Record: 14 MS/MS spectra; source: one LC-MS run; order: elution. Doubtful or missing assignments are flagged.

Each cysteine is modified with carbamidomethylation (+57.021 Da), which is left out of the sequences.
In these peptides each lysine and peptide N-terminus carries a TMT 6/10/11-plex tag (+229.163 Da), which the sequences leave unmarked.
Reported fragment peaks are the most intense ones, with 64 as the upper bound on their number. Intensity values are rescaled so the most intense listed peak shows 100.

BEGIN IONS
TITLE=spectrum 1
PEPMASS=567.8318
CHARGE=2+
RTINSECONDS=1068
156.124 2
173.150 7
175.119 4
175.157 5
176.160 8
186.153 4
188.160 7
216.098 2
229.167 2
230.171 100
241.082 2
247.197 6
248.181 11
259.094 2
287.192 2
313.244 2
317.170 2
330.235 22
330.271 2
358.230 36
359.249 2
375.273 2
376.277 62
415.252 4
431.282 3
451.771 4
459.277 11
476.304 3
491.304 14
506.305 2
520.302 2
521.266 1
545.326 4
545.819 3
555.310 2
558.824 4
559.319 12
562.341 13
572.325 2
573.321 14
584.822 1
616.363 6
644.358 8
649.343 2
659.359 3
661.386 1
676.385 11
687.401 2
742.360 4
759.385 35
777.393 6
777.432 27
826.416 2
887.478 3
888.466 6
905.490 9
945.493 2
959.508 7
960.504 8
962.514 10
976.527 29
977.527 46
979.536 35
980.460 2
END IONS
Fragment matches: y1 +K = 376.277; y3 +EG = 562.341; y6 +SAG = 777.432; b1 +G = 287.192; b2 +A = 358.230; b5 +SAG = 573.321; b7 +EG = 759.385; y1-NH3 = 359.249; b5-H2O = 555.310; a2 = 330.235; a5 = 545.326; prec-H2O^2 = 558.824; prec-NH3^2 = 559.319; int SAG = 216.098; tag ion = 230.171
Candidates, best first:
#1 GASAGEGK | 0.70

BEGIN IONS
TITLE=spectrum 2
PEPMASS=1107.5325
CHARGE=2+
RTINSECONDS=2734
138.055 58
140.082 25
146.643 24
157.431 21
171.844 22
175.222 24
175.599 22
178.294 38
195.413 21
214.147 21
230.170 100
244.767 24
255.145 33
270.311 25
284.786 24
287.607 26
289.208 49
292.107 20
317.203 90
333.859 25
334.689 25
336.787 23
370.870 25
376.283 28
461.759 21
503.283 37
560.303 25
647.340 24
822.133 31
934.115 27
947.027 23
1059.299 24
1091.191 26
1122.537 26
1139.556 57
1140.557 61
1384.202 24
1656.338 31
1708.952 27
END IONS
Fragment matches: y13 = 1139.556; b1 +S = 317.203; b2 +W = 503.283; b3 +G = 560.303; b4 +S = 647.340; y2-NH3 = 255.145; y13-NH3 = 1122.537; a1 = 289.208; tag ion = 230.170; y13 M+1 = 1140.557
Candidates, best first:
#1 SWGSGGGQEPGGSQAAGGGQPR | 0.60

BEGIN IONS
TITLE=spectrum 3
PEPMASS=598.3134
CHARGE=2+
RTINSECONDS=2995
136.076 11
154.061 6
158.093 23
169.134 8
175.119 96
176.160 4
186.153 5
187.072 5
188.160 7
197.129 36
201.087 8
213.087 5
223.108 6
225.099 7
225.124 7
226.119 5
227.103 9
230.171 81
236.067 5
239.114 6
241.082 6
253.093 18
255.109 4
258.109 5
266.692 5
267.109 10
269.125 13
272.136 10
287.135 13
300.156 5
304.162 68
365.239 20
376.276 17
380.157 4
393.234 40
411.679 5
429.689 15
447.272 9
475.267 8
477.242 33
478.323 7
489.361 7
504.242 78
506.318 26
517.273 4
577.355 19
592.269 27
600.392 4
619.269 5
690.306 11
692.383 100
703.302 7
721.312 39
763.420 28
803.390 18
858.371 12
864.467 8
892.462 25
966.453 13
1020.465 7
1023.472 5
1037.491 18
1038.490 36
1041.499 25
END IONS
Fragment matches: y1 +R = 175.119; y2 +E = 304.162; y4 +AE = 504.242; y5 +D = 619.269; y6 +A = 690.306; y7 +L = 803.390; b1 +Y = 393.234; b2 +L = 506.318; b3 +A = 577.355; b4 +D = 692.383; b5 +A = 763.420; b6 +E = 892.462; y1-NH3 = 158.093; y2-NH3 = 287.135; a1 = 365.239; a2 = 478.323; a6 = 864.467; int AD = 187.072; int AE = 201.087; int ADA = 258.109; int LAD = 300.156; Y immonium = 136.076; tag ion = 230.171
Candidates, best first:
#1 YLADAEER | 0.99
Protein: OTU domain-containing protein 7B (Otud7b, B2RUR8) | Protein positions: 632-639

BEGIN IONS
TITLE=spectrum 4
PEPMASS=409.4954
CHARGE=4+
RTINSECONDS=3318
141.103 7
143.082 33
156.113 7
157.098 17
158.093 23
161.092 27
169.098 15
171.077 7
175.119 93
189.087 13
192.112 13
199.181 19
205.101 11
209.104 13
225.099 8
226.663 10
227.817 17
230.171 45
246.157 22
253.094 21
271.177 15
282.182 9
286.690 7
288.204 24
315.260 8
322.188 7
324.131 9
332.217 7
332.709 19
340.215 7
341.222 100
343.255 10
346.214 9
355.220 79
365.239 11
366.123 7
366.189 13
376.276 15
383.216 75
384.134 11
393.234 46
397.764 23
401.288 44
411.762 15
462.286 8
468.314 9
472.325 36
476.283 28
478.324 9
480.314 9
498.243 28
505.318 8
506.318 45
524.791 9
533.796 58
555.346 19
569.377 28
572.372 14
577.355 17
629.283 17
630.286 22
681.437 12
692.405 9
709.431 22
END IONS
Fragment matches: y1 +R = 175.119; y2 +I = 288.204; y3 +L = 401.288; y4 +A = 472.325; y5 +P = 569.377; b3 +RVS = 572.372; b3^2 = 286.690; b4 +H = 709.431; b4^2 = 355.220; b5^2 +I = 411.762; b6^2 +E = 476.283; b7^2 +D = 533.796; y1-NH3 = 158.093; y2-NH3 = 271.177; b2-NH3 = 468.314; b3-NH3 = 555.346; b4-NH3 = 692.405; b4-H2O^2 = 346.214; b7-H2O^2 = 524.791; a4 = 681.437; int PAL = 282.182; tag ion = 230.171
Candidates, best first:
#1 RVSHIEDPALIR | 0.99
Protein: NADH dehydrogenase [ubiquinone] 1 beta subcomplex subunit 4 (Ndufb4, Q9CQC7) | Protein positions: 56-67

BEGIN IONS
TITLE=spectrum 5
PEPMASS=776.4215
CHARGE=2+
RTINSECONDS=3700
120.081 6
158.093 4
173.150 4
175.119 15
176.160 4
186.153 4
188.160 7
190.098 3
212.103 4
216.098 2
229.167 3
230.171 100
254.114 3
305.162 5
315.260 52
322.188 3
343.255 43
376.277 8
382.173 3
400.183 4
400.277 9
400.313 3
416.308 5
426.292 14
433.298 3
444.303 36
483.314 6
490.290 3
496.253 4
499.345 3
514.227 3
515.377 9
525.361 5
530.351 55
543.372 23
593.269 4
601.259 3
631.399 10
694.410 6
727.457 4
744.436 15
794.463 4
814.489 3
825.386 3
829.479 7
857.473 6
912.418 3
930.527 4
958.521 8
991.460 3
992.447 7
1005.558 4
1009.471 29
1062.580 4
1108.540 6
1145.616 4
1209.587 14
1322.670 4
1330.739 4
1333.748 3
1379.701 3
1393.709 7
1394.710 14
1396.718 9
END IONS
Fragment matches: y1 +R = 175.119; y2 +F = 322.188; y4 +SS = 496.253; y7 +SQN = 825.386; y8 +S = 912.418; y9 +P = 1009.471; y10 +V = 1108.540; y11 +T = 1209.587; b1 +L = 343.255; b2 +T = 444.303; b3 +V = 543.372; b5 +PS = 727.457; b6 +S = 814.489; y1-NH3 = 158.093; y2-NH3 = 305.162; y5-NH3 = 593.269; y9-H2O = 991.460; y9-NH3 = 992.447; b2-H2O = 426.292; b3-H2O = 525.361; a1 = 315.260; a2 = 416.308; a3 = 515.377; int SQ = 216.098; int PSSQ = 400.183; int PSSQN = 514.227; int PSSQNS = 601.259; F immonium = 120.081; tag ion = 230.171
Candidates, best first:
#1 LTVPSSQNSSFR | 0.99
Protein: Basement membrane-specific heparan sulfate proteoglycan core protein (Hspg2, Q05793) | Protein positions: 2329-2340

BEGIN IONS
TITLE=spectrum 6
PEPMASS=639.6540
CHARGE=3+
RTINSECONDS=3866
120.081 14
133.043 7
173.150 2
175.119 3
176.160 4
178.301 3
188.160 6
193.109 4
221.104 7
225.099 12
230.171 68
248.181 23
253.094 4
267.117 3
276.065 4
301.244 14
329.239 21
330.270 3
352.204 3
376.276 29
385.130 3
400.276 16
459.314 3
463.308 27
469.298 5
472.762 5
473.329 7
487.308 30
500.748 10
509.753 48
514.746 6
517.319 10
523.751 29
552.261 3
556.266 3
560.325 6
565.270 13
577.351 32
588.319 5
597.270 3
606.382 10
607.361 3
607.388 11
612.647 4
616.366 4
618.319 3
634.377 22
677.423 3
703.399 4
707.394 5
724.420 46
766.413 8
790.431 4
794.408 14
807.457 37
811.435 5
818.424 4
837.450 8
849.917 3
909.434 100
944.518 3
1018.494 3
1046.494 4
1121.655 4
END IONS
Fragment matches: y1 +K = 376.276; y2 +S = 463.308; y3 +N = 577.351; y4 +F = 724.420; b1 +V = 329.239; b2 +A = 400.276; b3 +S = 487.308; b4 +F = 634.377; b5 +C = 794.408; b6 +D = 909.434; b7 +H = 1046.494; b7^2 = 523.751; b8^2 +M(+15.99) = 597.270; y3-NH3 = 560.325; y4-NH3 = 707.394; y5-CH4SO = 807.457; y6-CH4SO = 944.518; b3-H2O = 469.298; b4-H2O = 616.366; b7-H2O^2 = 514.746; a1 = 301.244; a3 = 459.314; a4 = 606.382; a5 = 766.413; a7 = 1018.494; prec-CH4SO^3 = 618.319; int DH-CO = 225.099; int DH = 253.094; int CD = 276.065; F immonium = 120.081; C(cam) immonium = 133.043; tag ion = 230.171
Candidates, best first:
#1 VASFCDHM(+15.99)FNSK | 0.99

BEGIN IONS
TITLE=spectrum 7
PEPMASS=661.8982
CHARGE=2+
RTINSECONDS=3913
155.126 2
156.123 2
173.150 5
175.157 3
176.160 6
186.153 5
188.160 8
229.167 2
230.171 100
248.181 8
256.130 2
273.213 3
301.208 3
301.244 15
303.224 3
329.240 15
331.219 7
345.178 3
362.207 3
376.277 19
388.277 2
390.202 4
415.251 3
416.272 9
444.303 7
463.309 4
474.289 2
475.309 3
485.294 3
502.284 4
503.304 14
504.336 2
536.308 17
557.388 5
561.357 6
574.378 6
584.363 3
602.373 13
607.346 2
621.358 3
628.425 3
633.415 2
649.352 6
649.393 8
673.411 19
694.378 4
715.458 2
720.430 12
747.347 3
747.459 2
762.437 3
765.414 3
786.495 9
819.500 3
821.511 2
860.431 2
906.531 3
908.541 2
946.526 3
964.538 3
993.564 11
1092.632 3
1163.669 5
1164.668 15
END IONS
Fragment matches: y1 +K = 376.277; y2 +Q = 504.336; y3 +G = 561.357; y5 +FL = 821.511; y6 +S = 908.541; b1 +A = 301.208; b2 +N = 415.251; b3 +S = 502.284; b4 +F = 649.352; b5 +L = 762.437; a1 = 273.213; a3 = 474.289; a4 = 621.358; tag ion = 230.171
Candidates, best first:
#1 ANSFLGQK | 0.90
Likely co-fragmented peptide: VSSVALCK/2 at m/z 661.40, with b2 = 416.272; b3 = 503.304; y2 = 536.308; b4 = 602.373; y3 = 649.393; b5 = 673.411; y4 = 720.430; b6 = 786.495; y5 = 819.500; y6 = 906.531; b7 = 946.526; y7 = 993.564

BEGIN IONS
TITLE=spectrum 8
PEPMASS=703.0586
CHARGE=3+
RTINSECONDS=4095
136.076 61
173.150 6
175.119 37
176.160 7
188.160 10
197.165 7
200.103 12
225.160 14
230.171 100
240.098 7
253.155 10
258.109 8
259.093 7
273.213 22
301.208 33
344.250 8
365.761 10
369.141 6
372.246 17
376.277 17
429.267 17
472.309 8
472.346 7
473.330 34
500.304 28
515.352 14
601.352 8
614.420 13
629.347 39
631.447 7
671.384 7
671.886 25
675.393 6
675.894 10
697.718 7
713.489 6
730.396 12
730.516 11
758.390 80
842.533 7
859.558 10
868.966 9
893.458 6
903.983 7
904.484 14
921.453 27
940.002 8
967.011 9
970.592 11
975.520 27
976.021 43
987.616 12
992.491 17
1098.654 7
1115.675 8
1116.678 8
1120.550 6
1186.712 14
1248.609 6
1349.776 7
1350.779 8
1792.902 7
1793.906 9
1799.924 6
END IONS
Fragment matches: y1 +R = 175.119; y3 +VK = 631.447; y4 +V = 730.516; y4^2 = 365.761; y5 +E = 859.558; y6 +Q = 987.616; y7 +Q = 1115.675; y8 +A = 1186.712; y9 +Y = 1349.776; y9^2 = 675.393; y14^2 = 903.983; b1 +A = 301.208; b2 +A = 372.246; b3 +G = 429.267; b4 +A = 500.304; b5 +E = 629.347; b6 +E = 758.390; b7 +Y = 921.453; b8 +A = 992.491; b9 +Q = 1120.550; b10 +Q = 1248.609; y2-NH3 = 515.352; y3-NH3 = 614.420; y4-NH3 = 713.489; y5-NH3 = 842.533; y6-NH3 = 970.592; y7-NH3 = 1098.654; a1 = 273.213; a2 = 344.250; a4 = 472.309; a5 = 601.352; a6 = 730.396; a7 = 893.458; int AQ = 200.103; int QE-H2O = 240.098; int QE = 258.109; int EE = 259.093; Y immonium = 136.076; tag ion = 230.171; y9^2 M+1 = 675.894; y14^2 M+1 = 904.484; y7 M+1 = 1116.678; y9 M+1 = 1350.779
Candidates, best first:
#1 AAGAEEYAQQEVVKR | 0.99
Protein: 2',3'-cyclic-nucleotide 3'-phosphodiesterase (Cnp, P16330) | Protein positions: 261-275

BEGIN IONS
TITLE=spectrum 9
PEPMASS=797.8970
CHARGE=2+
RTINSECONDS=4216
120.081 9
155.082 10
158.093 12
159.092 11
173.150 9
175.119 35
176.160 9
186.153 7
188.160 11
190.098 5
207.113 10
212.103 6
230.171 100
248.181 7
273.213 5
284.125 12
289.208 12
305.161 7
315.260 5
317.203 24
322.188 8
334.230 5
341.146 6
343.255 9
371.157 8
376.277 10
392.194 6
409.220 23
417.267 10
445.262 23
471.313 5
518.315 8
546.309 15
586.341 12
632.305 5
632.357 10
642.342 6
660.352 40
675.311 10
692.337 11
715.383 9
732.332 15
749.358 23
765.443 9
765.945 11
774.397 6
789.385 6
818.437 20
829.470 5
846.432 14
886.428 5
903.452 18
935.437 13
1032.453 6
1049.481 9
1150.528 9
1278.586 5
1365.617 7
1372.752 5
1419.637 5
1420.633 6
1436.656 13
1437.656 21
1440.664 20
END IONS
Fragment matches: y1 +R = 175.119; y2 +F = 322.188; y3 +S = 409.220; y6 +PGE = 692.337; y7 +G = 749.358; y8 +W = 935.437; y9 +N = 1049.481; y10 +T = 1150.528; y11 +Q = 1278.586; b1 +S = 317.203; b2 +Q = 445.262; b3 +T = 546.309; b4 +N = 660.352; b5 +W = 846.432; b6 +G = 903.452; y1-NH3 = 158.093; y2-NH3 = 305.161; y3-NH3 = 392.194; y6-NH3 = 675.311; y7-NH3 = 732.332; y9-NH3 = 1032.453; b4-H2O = 642.342; b6-NH3 = 886.428; a1 = 289.208; a2 = 417.267; a3 = 518.315; a4 = 632.357; a5 = 818.437; prec-NH3^2 = 789.385; int GP = 155.082; int GPG = 212.103; int PGE = 284.125; int GPGE = 341.146; int PGES = 371.157; F immonium = 120.081; W immonium = 159.092; tag ion = 230.171
Candidates, best first:
#1 SQTNWGPGESFR | 0.99
Protein: Lamin-B2 (Lmnb2, P21619) | Protein positions: 526-537

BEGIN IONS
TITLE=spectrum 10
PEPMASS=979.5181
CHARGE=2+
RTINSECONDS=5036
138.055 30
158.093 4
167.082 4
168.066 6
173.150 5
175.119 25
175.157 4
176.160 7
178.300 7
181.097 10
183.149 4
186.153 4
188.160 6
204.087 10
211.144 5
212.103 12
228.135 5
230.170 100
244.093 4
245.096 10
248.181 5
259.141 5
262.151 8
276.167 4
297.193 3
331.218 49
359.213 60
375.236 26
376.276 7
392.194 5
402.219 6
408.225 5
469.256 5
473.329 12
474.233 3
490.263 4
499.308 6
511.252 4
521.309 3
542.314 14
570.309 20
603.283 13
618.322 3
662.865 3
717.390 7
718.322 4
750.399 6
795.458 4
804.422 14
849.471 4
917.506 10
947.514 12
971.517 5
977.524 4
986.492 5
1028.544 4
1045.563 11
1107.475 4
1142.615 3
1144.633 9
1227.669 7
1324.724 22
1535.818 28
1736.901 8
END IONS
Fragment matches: y1 +R = 175.119; y2 +T = 276.167; y3 +V = 375.236; y4 +D = 490.263; y5 +Q = 618.322; y6 +V = 717.390; y7 +S = 804.422; y8 +L = 917.506; y9 +Q = 1045.563; y10 +V = 1144.633; b1 +E = 359.213; b3 +PN = 570.309; y1-NH3 = 158.093; y2-NH3 = 259.141; y9-NH3 = 1028.544; y11-CH4SO = 1227.669; y12-CH4SO = 1324.724; y14-CH4SO = 1535.818; b5-CH4SO = 750.399; b6-CH4SO = 849.471; b7-CH4SO = 977.524; a1 = 331.218; a3 = 542.314; prec-CH4SO^2 = 947.514; tag ion = 230.170
Candidates, best first:
#1 EPNPM(+15.99)VQLSVQDVTR | 0.99
Protein: Extended synaptotagmin-1 (Esyt1, Q3U7R1) | Protein positions: 488-502

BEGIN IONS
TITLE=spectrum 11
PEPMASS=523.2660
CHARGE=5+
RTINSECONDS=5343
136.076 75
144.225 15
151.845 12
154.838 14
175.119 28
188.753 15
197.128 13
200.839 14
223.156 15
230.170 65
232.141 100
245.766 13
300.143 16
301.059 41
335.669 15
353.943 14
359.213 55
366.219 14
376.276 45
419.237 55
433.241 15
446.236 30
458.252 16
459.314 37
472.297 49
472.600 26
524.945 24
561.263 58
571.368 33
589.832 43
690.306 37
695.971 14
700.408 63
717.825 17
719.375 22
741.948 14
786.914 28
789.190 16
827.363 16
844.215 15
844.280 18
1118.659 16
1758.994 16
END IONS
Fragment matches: y1 +R = 175.119; y2 +G = 232.141; y4 +VD = 446.236; y5 +D = 561.263; y6 +E = 690.306; y7 +H = 827.363; y13^2 = 717.825; b1 +E = 359.213; b2 +I = 472.297; b3 +V = 571.368; b4 +E = 700.408; b5^2 +H = 419.237; b8^2 +LLD = 589.832; b10^3 +HG = 458.252; b12^2 +AE = 786.914; b12^3 = 524.945; tag ion = 230.170
Candidates, best first:
#1 EIVEHLLDHGAEVNHEDVDGR | 0.99
Protein: Ankyrin repeat domain 50 (Ankrd50, F7BE84) | Protein positions: 654-674

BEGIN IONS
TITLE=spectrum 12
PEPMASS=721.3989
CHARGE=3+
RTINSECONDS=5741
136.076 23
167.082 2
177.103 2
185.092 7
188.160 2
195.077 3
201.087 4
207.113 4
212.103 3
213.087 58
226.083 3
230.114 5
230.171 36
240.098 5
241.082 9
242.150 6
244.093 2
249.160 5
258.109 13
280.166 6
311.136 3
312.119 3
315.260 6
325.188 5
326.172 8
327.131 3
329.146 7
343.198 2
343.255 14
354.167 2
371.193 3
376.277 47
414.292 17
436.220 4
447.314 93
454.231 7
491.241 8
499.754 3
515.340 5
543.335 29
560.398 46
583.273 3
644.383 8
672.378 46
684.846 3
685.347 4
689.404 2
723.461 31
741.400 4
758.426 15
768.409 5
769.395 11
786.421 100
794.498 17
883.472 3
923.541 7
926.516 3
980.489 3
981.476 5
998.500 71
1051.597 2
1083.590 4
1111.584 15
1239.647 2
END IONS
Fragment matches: y1 +K = 376.277; y2 +A = 447.314; y3 +I = 560.398; y4 +Y = 723.461; y5 +A = 794.498; y6 +E = 923.541; y7 +Q = 1051.597; b1 +L = 343.255; b2 +A = 414.292; b3 +E = 543.335; b4 +E = 672.378; b5 +N = 786.421; b6 +P = 883.472; b7 +D = 998.500; b8 +L = 1111.584; b9 +Q = 1239.647; b5-H2O = 768.409; b5-NH3 = 769.395; b7-H2O = 980.489; b7-NH3 = 981.476; a1 = 315.260; a3 = 515.340; a4 = 644.383; a5 = 758.426; a8 = 1083.590; int PD-CO = 185.092; int AE = 201.087; int NP = 212.103; int PD = 213.087; int EN-H2O = 226.083; int QE-CO = 230.114; int QE-H2O = 240.098; int LQ = 242.150; int EN = 244.093; int QE = 258.109; int QEA-H2O = 311.136; int PDL = 326.172; int NPD = 327.131; int QEA = 329.146; int LQE = 371.193; int PDLQ = 454.231; int PDLQE = 583.273; Y immonium = 136.076; tag ion = 230.171
Candidates, best first:
#1 LAEENPDLQEAYIAK | 0.99
Protein: Ganglioside-induced differentiation-associated protein 1 (Gdap1, O88741) | Protein positions: 174-188

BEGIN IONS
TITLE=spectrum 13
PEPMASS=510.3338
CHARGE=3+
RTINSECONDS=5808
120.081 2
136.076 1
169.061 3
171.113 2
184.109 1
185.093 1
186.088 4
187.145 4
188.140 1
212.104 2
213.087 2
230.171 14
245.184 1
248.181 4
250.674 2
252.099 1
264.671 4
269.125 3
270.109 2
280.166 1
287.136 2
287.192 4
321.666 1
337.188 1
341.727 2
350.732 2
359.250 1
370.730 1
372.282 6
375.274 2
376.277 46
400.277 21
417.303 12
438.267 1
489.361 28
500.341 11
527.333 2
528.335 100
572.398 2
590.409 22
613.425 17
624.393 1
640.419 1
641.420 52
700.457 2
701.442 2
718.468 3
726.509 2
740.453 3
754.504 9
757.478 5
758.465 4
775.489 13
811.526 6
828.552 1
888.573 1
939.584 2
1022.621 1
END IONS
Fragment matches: y1 +K = 376.277; y2 +L = 489.361; y2^2 = 245.184; y3 +T = 590.409; y4 +Q = 718.468; y5 +G = 775.489; y6 +L = 888.573; b1 +G = 287.192; b2 +L = 400.277; b3 +Q = 528.335; b4 +I = 641.420; b5 +L = 754.504; b6 +G = 811.526; b7 +Q = 939.584; y1-NH3 = 359.250; y3-H2O = 572.398; y4-H2O = 700.457; y4-NH3 = 701.442; y4-H2O^2 = 350.732; y5-H2O = 757.478; y5-NH3 = 758.465; b4-NH3 = 624.393; b8-H2O = 1022.621; a2 = 372.282; a3 = 500.341; a4 = 613.425; a5 = 726.509; int LG = 171.113; int GQ = 186.088; int GQT-H2O = 269.125; int GQT = 287.136; tag ion = 230.171
Candidates, best first:
#1 GLQILGQTLK | 0.99

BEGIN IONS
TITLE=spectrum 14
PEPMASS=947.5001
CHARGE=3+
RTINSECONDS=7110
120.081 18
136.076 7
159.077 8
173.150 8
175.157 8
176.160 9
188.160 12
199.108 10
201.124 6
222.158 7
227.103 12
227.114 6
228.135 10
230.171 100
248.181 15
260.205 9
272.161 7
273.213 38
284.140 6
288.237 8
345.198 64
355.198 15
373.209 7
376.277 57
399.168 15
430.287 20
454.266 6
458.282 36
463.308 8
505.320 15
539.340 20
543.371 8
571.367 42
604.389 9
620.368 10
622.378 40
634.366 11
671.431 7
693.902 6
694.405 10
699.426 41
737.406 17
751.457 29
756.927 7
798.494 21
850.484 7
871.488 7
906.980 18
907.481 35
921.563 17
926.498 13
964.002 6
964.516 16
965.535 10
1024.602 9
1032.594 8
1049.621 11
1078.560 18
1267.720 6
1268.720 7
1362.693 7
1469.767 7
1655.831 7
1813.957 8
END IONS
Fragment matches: y1 +K = 376.277; y2 +Y = 539.340; b1 +D = 345.198; b2 +L = 458.282; b3 +L = 571.367; b4 +Q = 699.426; b5 +V = 798.494; b9 = 1267.720; b9^2 = 634.366; b13^2 = 906.980; b14^2 +N = 964.002; y3-CH4SO = 622.378; y4-CH4SO = 737.406; y5-CH4SO = 850.484; y9-CH4SO = 1362.693; b7-NH3 = 1024.602; a2 = 430.287; a3 = 543.371; a4 = 671.431; int PWD = 399.168; F immonium = 120.081; Y immonium = 136.076; tag ion = 230.171; b13^2 M+1 = 907.481; b9 M+1 = 1268.720
Candidates, best first:
#1 DLLQVSRPEFPWDNIDM(+15.99)YK | 0.99
Protein: Proenkephalin-A (Penk, P22005) | Protein positions: 67-85

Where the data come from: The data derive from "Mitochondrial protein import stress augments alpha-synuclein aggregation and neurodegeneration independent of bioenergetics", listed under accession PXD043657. Species: Mus musculus. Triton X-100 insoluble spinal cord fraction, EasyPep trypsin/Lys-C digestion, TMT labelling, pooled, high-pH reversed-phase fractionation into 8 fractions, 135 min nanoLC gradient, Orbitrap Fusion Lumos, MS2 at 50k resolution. Sample conditions: material: spinal cord, Triton X-100 insoluble fraction; extract: 0.5% Triton X-100 insoluble fraction. The protease here was trypsin. These spectra were measured on Orbitrap Fusion Lumos.